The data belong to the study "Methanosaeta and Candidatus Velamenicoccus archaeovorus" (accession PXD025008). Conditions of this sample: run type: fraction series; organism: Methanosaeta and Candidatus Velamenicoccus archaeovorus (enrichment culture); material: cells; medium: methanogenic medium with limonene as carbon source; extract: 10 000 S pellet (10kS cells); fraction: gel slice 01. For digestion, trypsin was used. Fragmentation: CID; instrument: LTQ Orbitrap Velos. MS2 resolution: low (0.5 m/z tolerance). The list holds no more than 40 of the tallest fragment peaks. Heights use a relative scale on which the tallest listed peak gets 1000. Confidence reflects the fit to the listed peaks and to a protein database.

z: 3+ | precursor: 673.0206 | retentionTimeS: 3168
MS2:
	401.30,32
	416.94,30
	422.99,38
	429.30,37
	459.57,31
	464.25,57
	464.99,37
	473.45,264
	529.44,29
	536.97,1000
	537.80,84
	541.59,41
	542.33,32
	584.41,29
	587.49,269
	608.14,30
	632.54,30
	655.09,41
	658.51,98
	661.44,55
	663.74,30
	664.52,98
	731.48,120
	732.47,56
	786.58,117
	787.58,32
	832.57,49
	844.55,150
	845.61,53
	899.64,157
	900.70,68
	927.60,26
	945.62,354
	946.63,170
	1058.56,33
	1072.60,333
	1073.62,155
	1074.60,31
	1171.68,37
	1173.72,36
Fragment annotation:
b8^2	422.99
b9^2	473.45
y10^2	536.97
y11^2	587.49
b12^2	608.14
b6	632.54
b7	731.48
b7 isotope	732.47
y7-NH3	786.58
y7-NH3 isotope	787.58
b8	844.55
b8 isotope	845.61
b9	945.62
b9 isotope	946.63
y10	1072.60
y10 isotope	1073.62
y11	1173.72
Call: IRGGFTVITPN(+0.98)GGENWVAK
How sure: 65%
Also possible: IRGGFTVITPNGGEN(+0.98)WVAK, probability 15%